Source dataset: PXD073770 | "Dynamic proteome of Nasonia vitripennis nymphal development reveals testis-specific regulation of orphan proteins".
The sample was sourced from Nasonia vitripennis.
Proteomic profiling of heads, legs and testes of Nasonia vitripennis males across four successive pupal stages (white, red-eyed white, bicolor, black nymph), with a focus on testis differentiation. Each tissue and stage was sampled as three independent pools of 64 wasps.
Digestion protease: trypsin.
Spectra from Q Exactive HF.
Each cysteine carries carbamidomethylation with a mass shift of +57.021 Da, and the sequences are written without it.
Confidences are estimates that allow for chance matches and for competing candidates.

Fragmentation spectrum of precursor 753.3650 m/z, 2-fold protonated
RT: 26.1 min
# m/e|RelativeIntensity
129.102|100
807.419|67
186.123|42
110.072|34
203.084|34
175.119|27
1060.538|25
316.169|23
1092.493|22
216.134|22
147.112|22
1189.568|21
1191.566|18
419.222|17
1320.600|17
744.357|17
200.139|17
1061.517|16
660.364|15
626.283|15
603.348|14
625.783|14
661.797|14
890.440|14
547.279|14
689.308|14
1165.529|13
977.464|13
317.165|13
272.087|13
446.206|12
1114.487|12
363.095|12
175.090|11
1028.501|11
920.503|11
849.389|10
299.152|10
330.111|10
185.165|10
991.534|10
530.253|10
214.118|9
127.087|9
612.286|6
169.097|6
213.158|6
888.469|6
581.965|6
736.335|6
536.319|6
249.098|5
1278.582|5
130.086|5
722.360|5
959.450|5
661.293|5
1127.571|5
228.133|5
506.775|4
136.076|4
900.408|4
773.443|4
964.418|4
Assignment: GKMEGDDIIQSGQK
Posterior probability: 99%
Other possibilities: nothing close
Precursor error: -2.5 ppm
Explained intensity: 38%
Residues whose order the peaks leave open: G1-K2, G5-D6, S11-Q13
Assignments: 129.102 (y1-H2O+), 130.086 (y1-NH3+), 147.112 (y1+), 169.097 (b2-NH3+), 186.123 (b2+), 299.152 (b3-H2O+), 317.165 (b3+), 419.222 (y4+), 446.206 (b4+), 530.253 (y5-NH3+), 547.279 (y5+), 660.364 (y6+), 744.357 (precursor-H2O++), 773.443 (y7+), 888.469 (y8+), 959.450 (b9+), 1060.538 (y10+), 1189.568 (y11+), 1320.600 (y12+)